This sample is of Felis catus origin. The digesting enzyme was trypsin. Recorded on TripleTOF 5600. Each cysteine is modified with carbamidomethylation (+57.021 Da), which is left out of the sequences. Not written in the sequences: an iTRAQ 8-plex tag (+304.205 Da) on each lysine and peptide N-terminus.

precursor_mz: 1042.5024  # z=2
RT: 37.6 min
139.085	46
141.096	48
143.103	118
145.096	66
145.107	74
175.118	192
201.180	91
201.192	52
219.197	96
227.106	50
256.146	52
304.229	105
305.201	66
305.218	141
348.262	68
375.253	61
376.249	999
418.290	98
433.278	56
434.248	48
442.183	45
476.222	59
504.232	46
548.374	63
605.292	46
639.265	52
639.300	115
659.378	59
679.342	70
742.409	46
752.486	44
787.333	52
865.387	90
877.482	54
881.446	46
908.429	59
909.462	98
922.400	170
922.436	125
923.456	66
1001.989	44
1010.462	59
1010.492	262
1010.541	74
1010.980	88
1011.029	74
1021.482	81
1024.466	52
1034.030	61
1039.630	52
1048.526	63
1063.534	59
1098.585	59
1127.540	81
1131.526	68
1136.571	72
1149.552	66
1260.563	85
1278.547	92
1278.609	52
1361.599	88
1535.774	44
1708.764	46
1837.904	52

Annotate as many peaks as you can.
- y1 +R, 175.118
- y3 +WD, 476.222
- y4 +Y, 639.300
- y6 +PE, 865.387
- y7 +G, 922.400
- y8 +V, 1021.482
- y9 +Q, 1149.552
- y13, 1708.764
- b1 +A, 376.249
- b3 +PW, 659.378
- b6 +M(+15.99)EQ, 1063.534
- y9-H2O, 1131.526
- y10-H2O, 1260.563
- b7-CH4SO, 1098.585
- a1, 348.262

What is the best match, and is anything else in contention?
APWM(+15.99)EQVGPEYWDR
Reliability: 99%

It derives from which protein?
MHC class I antigen (FLAI-E, A0A516V164), residues 73 to 86; the same sequence is also encoded elsewhere (other genes: 2).

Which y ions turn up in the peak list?
y1, y3, y4, y6, y7, y8, y9 and y13.

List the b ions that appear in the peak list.
b1, b3 and b6.